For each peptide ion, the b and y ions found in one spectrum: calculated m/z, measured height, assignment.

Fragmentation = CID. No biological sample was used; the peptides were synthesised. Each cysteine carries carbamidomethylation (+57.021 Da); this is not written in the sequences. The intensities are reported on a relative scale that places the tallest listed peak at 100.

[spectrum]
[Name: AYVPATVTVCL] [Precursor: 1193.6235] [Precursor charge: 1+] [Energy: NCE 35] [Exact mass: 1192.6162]
mass | norm. int. | label
334.176 | 0.5 | b3
391.201 | 0.7 | y3
431.229 | 0.9 | b4
492.249 | 1.9 | y4
502.266 | 2.4 | b5
591.317 | 3.4 | y5
603.314 | 12.5 | b6
692.365 | 6.4 | y6
702.382 | 30.7 | b7
763.402 | 0.8 | y7
803.430 | 26.9 | b8
860.455 | 100.0 | y8
902.498 | 77.1 | b9
959.523 | 18.2 | y9
1062.529 | 41.9 | b10
1122.586 | 1.3 | y10

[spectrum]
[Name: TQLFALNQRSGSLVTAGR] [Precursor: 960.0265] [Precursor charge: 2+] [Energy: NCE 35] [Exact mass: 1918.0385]
mass | norm. int. | label
303.178 | 5.2 | y3
343.198 | 17.9 | b3
404.225 | 24.3 | y4
424.235 | 1.5 | y9^2+
490.266 | 5.8 | b4
502.286 | 5.3 | y10^2+
503.294 | 18.6 | y5
561.303 | 10.7 | b5
566.315 | 12.8 | y11^2+
580.315 | 2.8 | b10^2+
608.825 | 1.7 | b11^2+
616.378 | 18.1 | y6
623.337 | 9.0 | y12^2+
652.341 | 5.2 | b12^2+
674.387 | 11.8 | b6
679.879 | 15.1 | y13^2+
703.410 | 22.3 | y7
708.883 | 6.3 | b13^2+
715.397 | 16.1 | y14^2+
758.418 | 4.6 | b14^2+
760.431 | 42.1 | y8
788.430 | 10.7 | b7
844.460 | 9.9 | b16^2+
845.473 | 19.9 | y16^2+
847.463 | 100.0 | y9
909.503 | 24.5 | y17^2+
916.489 | 37.2 | b8
1003.564 | 4.1 | y10
1072.590 | 39.2 | b9
1131.623 | 15.6 | y11
1159.622 | 16.0 | b10
1216.643 | 7.4 | b11
1245.666 | 6.1 | y12
1303.675 | 12.0 | b12
1358.750 | 2.4 | y13
1416.759 | 17.8 | b13
1429.787 | 0.3 | y14
1515.828 | 42.4 | b14
1576.855 | 1.4 | y15
1616.875 | 12.7 | b15
1687.913 | 6.5 | b16
1689.939 | 0.8 | y16
1744.934 | 33.5 | b17

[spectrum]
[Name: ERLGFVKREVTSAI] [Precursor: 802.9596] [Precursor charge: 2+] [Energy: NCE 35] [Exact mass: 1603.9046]
mass | norm. int. | label
286.151 | 3.4 | b2
290.171 | 0.3 | y3
388.219 | 0.2 | y7^2+
391.219 | 0.5 | y4
399.235 | 2.2 | b3
452.267 | 2.0 | y8^2+
456.257 | 2.2 | b4
490.287 | 2.2 | y5
493.798 | 5.9 | b8^2+
558.320 | 8.7 | b9^2+
575.335 | 5.5 | y10^2+
603.325 | 10.0 | b5
607.854 | 3.4 | b10^2+
619.330 | 2.3 | y6
658.378 | 4.2 | b11^2+
660.388 | 2.8 | y12^2+
701.894 | 3.9 | b12^2+
702.393 | 7.7 | b6
737.412 | 35.8 | b13^2+
738.438 | 100.0 | y13^2+
775.431 | 7.1 | y7
830.488 | 4.3 | b7
903.526 | 4.3 | y8
986.589 | 2.1 | b8
1002.594 | 3.5 | y9
1115.632 | 0.3 | b9
1149.663 | 2.4 | y10
1206.684 | 6.5 | y11
1214.700 | 0.2 | b10
1319.768 | 11.9 | y12

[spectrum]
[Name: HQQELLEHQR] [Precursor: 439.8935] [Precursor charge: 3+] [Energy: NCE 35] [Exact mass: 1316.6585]
mass | norm. int. | label
152.092 | 0.4 | y2^2+
175.119 | 17.8 | y1
220.622 | 38.6 | y3^2+
262.117 | 8.7 | b4^2+
266.125 | 20.8 | b2
285.143 | 8.5 | y4^2+
303.178 | 38.2 | y2
318.659 | 9.9 | b5^2+
341.685 | 29.2 | y5^2+
375.201 | 4.9 | b6^2+
394.183 | 10.2 | b3
398.227 | 44.1 | y6^2+
439.722 | 0.8 | b7^2+
440.236 | 0.8 | y3
462.749 | 2.3 | y7^2+
508.251 | 23.0 | b8^2+
523.226 | 77.7 | b4
526.778 | 15.2 | y8^2+
569.279 | 100.0 | y4
572.281 | 14.6 | b9^2+
590.807 | 40.6 | y9^2+
636.310 | 85.5 | b5
682.363 | 42.5 | y5
749.394 | 24.9 | b6
795.447 | 5.6 | y6
878.437 | 17.7 | b7
924.490 | 2.3 | y7
1015.496 | 0.5 | b8

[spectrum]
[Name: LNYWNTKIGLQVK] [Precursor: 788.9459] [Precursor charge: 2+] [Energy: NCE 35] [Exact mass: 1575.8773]
mass | norm. int. | label
228.134 | 6.5 | b2
246.181 | 4.6 | y2
329.218 | 1.3 | y6^2+
374.240 | 9.0 | y3
391.198 | 20.3 | b3
393.266 | 0.7 | y7^2+
487.324 | 6.0 | y4
500.811 | 4.5 | y9^2+
517.277 | 1.7 | b8^2+
544.345 | 59.8 | y5
577.277 | 13.0 | b4
593.851 | 21.1 | y10^2+
602.330 | 3.5 | b10^2+
657.429 | 69.1 | y6
666.359 | 11.3 | b11^2+
675.382 | 100.0 | y11^2+
691.320 | 13.6 | b5
715.893 | 9.4 | b12^2+
732.404 | 25.6 | y12^2+
792.367 | 2.7 | b6
886.572 | 33.3 | y8
920.462 | 10.0 | b7
1000.615 | 64.5 | y9
1033.547 | 29.1 | b8
1090.568 | 5.9 | b9
1186.694 | 43.3 | y10
1203.652 | 15.3 | b10
1331.711 | 13.5 | b11
1349.758 | 12.8 | y11
1430.779 | 9.1 | b12

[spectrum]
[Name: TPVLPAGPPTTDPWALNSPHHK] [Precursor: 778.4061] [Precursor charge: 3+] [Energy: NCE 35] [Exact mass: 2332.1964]
mass | norm. int. | label
284.172 | 0.6 | y2
298.176 | 4.7 | b3
303.161 | 0.1 | y5^2+
360.183 | 0.1 | y6^2+
411.260 | 9.0 | b4
416.725 | 0.5 | y7^2+
421.231 | 0.2 | y3
452.243 | 0.3 | y8^2+
508.313 | 0.4 | b5
518.283 | 1.4 | y4
545.283 | 0.1 | y9^2+
579.350 | 1.3 | b6
593.809 | 9.8 | y10^2+
605.315 | 0.8 | y5
636.372 | 2.5 | b7
651.323 | 0.7 | y11^2+
719.358 | 2.0 | y6
733.424 | 0.2 | b8
752.371 | 0.7 | y13^2+
832.442 | 1.5 | y7
849.423 | 11.3 | y15^2+
877.934 | 7.6 | y16^2+
903.480 | 2.0 | y8
913.453 | 1.3 | y17^2+
931.525 | 0.5 | b10
961.979 | 100.0 | y18^2+
1018.521 | 8.6 | y19^2+
1025.523 | 1.7 | b20^2+
1032.572 | 0.2 | b11
1068.055 | 3.6 | y20^2+
1089.559 | 0.3 | y9
1094.053 | 2.6 | b21^2+
1116.582 | 0.2 | y21^2+
1147.599 | 4.1 | b12
1186.612 | 3.5 | y10
1244.652 | 0.1 | b13
1301.639 | 0.3 | y11
1402.686 | 0.1 | y12
1430.731 | 0.1 | b14
1501.769 | 0.1 | b15
1503.734 | 0.1 | y13
1600.787 | 0.1 | y14
1614.853 | 0.1 | b16
1728.896 | 0.1 | b17
1815.928 | 0.1 | b18
1922.951 | 0.1 | y18

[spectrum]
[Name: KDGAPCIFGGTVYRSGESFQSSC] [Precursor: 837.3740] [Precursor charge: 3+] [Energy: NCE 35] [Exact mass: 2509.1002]
mass | norm. int. | label
235.124 | 0.1 | b5^2+
244.129 | 0.3 | b2
266.081 | 3.8 | y2
301.151 | 0.1 | b3
315.139 | 0.1 | b6^2+
353.113 | 6.7 | y3
372.188 | 2.2 | b4
445.215 | 0.9 | b8^2+
469.241 | 0.6 | b5
473.726 | 0.3 | b9^2+
481.171 | 4.8 | y4
502.237 | 0.8 | b10^2+
552.761 | 1.5 | b11^2+
572.738 | 1.3 | y10^2+
602.295 | 3.5 | b12^2+
628.240 | 3.8 | y5
629.271 | 1.8 | b6
654.270 | 2.8 | y11^2+
683.827 | 2.1 | b13^2+
715.272 | 9.2 | y6
742.355 | 3.8 | b7
754.328 | 0.7 | y13^2+
761.877 | 16.7 | b14^2+
782.838 | 1.6 | y14^2+
805.393 | 12.4 | b15^2+
811.349 | 4.7 | y15^2+
844.314 | 0.9 | y7
884.883 | 5.9 | y16^2+
889.424 | 4.4 | b8
898.425 | 43.6 | b17^2+
901.336 | 3.0 | y8
941.941 | 18.7 | b18^2+
946.445 | 1.0 | b9
988.368 | 9.7 | y9
1003.467 | 0.9 | b10
1015.475 | 46.3 | b19^2+
1021.441 | 1.6 | y18^2+
1079.505 | 100.0 | b20^2+
1104.514 | 2.4 | b11
1105.486 | 2.6 | y20^2+
1123.021 | 45.0 | b21^2+
1133.996 | 0.7 | y21^2+
1144.469 | 3.5 | y10
1166.537 | 56.3 | b22^2+
1191.510 | 1.5 | y22^2+
1203.583 | 1.7 | b12
1307.532 | 4.2 | y11
1366.646 | 0.5 | b13
1406.600 | 0.8 | y12
1507.648 | 0.1 | y13
1522.747 | 0.1 | b14
1564.670 | 0.1 | y14
1621.691 | 0.2 | y15
1768.760 | 0.1 | y16

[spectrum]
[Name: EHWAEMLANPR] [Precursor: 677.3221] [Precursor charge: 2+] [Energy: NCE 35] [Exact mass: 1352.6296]
mass | norm. int. | label
267.109 | 21.7 | b2
272.172 | 35.7 | y2
327.138 | 0.9 | b5^2+
351.192 | 0.2 | y6^2+
386.215 | 46.8 | y3
449.200 | 2.7 | b7^2+
451.232 | 2.3 | y8^2+
453.188 | 34.6 | b3
457.252 | 50.5 | y4
484.718 | 2.8 | b8^2+
524.225 | 14.5 | b4
541.740 | 11.1 | b9^2+
544.271 | 6.2 | y9^2+
570.336 | 34.8 | y5
590.266 | 8.2 | b10^2+
612.801 | 26.1 | y10^2+
653.268 | 19.2 | b5
701.376 | 41.3 | y6
784.308 | 17.0 | b6
830.419 | 48.0 | y7
897.392 | 20.4 | b7
901.456 | 72.3 | y8
968.429 | 29.7 | b8
1082.472 | 26.7 | b9
1087.535 | 100.0 | y9
1179.525 | 3.8 | b10
1224.594 | 0.6 | y10